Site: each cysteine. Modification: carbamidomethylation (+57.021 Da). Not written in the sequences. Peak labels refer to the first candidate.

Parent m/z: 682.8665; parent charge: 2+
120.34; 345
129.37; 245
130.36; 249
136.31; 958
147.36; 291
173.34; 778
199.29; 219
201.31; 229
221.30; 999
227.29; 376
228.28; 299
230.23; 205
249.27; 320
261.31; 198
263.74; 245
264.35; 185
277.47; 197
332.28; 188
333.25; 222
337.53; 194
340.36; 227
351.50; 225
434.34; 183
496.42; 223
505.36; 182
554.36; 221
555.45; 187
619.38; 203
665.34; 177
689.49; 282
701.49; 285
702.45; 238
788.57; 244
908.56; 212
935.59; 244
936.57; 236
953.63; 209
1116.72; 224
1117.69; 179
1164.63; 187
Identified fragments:
m/z 147.36: y1 +K
m/z 496.42: y4 +HLV
m/z 953.63: y8
m/z 1116.72: y9 +Y
m/z 249.27: b2 +TF
m/z 935.59: y8-H2O
m/z 221.30: a2
m/z 120.34: F immonium
m/z 136.31: Y immonium
m/z 1117.69: y9+i
Peptide candidates: {"TFYNELTHLVK": "90%"}
Modifications: none; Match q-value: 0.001; Organism: Trypanosoma brucei; Precursor neutral mass: 1363.718 Da; Order not shown by the fragments: T1-F2, N4-T7, H8-V10

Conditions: Derived from Trypanosoma brucei. Biotin labelling (100 µM, 20 min), mitochondrial isolation, streptavidin bead pulldown, SDS-aided on-bead precipitation and trypsin digestion; nano-LC on a 65 cm CSH C18 column, Orbitrap Fusion Lumos, DDA with HCD and ion trap MS2. Recorded for this sample: strain: procyclic form 29-13; material: mitochondrial extract; extract: streptavidin pulldown of biotinylated proteins; genotype: RESC8-TurboID, RESC14 RNAi. Cleaved with trypsin. MS/MS on Orbitrap Fusion Lumos, fragmentation by HCD. Fragment m/z values are accurate only to about 0.5.